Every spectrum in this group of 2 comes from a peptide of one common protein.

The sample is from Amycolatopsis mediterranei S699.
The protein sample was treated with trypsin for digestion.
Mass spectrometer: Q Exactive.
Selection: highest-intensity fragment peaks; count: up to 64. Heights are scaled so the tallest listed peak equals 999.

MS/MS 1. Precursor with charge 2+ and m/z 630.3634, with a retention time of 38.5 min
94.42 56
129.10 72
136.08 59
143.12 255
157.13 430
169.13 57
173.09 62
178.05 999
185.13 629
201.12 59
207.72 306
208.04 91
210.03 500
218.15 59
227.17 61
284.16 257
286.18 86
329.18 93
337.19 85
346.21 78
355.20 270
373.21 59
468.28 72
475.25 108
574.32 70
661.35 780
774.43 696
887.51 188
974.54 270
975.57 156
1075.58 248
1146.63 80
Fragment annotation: {"129.10": "y1-H2O", "157.13": "a2", "173.09": "AT internal", "185.13": "b2", "201.12": "y2-NH3", "218.15": "y2", "227.17": "LI internal", "286.18": "b3", "329.18": "y3-NH3", "346.21": "y3", "355.20": "b4-H2O", "373.21": "b4", "468.28": "b5-H2O", "475.25": "y4", "574.32": "y5", "661.35": "y6", "774.43": "y7", "887.51": "y8", "974.54": "y9", "1075.58": "y10", "1146.63": "y11"}
Sequence: IATSLISVEQAK
Match confidence: 99%
Alternative assignments: n/a

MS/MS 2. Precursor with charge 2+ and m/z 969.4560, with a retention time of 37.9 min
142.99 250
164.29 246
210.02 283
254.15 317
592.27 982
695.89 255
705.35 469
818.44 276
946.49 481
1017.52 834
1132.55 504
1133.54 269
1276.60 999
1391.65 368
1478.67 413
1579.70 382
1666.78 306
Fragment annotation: {"254.15": "b3-H2O", "592.27": "y5", "705.35": "y6", "818.44": "y7", "946.49": "y9", "1017.52": "y10", "1132.55": "y11", "1276.60": "y13", "1391.65": "y14", "1478.67": "y15", "1579.70": "y16", "1666.78": "y17"}
Sequence: GTLSTSDGSDAGALIDNTSR
Match confidence: 99%
Alternative assignments: n/a

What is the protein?
Alpha-1,2-mannosidase (RAM_23660, A0A9R0NYW6).

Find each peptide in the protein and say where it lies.
IATSLISVEQAK (610-621), GTLSTSDGSDAGALIDNTSR (1162-1181).

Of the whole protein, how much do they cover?
Of 1424 residues, they cover 32 (2%).